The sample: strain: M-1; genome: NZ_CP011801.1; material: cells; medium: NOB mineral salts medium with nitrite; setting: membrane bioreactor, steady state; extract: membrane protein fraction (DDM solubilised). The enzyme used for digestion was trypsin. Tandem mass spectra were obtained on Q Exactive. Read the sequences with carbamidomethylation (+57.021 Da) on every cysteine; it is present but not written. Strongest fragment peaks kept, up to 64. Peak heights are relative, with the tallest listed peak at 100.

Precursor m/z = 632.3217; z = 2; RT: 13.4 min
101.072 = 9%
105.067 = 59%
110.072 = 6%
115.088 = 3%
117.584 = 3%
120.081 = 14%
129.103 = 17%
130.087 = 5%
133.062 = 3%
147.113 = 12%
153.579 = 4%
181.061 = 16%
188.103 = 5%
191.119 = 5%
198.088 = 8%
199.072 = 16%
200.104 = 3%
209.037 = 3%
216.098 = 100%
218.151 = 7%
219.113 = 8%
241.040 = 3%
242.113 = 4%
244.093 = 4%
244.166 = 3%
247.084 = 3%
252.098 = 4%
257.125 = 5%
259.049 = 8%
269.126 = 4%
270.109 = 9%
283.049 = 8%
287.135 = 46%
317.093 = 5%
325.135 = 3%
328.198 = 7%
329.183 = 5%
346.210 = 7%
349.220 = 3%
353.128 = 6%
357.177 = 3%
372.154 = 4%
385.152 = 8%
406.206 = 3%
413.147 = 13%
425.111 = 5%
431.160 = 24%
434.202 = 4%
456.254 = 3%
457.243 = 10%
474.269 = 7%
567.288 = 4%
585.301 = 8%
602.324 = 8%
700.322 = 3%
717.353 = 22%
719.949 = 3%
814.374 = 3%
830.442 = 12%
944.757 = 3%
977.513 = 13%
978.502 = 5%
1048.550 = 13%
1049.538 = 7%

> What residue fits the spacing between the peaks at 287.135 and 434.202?
Gap: 147.067 | Match: phenylalanine (F) | Residue mass: 147.068

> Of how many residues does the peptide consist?
11 residues.

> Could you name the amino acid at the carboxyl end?
Lysine [K].

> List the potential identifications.
SQAFLDQQQAK, very high

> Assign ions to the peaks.
216.10 -> b2, 287.14 -> b3, 717.35 -> y6, 129.10 -> y1-H2O, 199.07 -> b2-NH3, 120.08 -> immonium F, 1048.55 -> y9, 977.51 -> y8, 147.11 -> y1, 830.44 -> y7, 457.24 -> y4-NH3, 270.11 -> b3-NH3, 101.07 -> immonium Q, 585.30 -> y5-NH3, 602.32 -> y5, 219.11 -> int AF, 198.09 -> b2-H2O, 328.20 -> y3-H2O, 346.21 -> y3, 218.15 -> y2, 474.27 -> y4, 130.09 -> y1-NH3, 329.18 -> y3-NH3, 257.13 -> int QQ, 191.12 -> int AF-CO, 188.10 -> a2, 244.09 -> int DQ, 269.13 -> b3-H2O, 372.15 -> int DQQ, 434.20 -> b4, 700.32 -> y6-NH3, 200.10 -> int QA, 357.18 -> int LDQ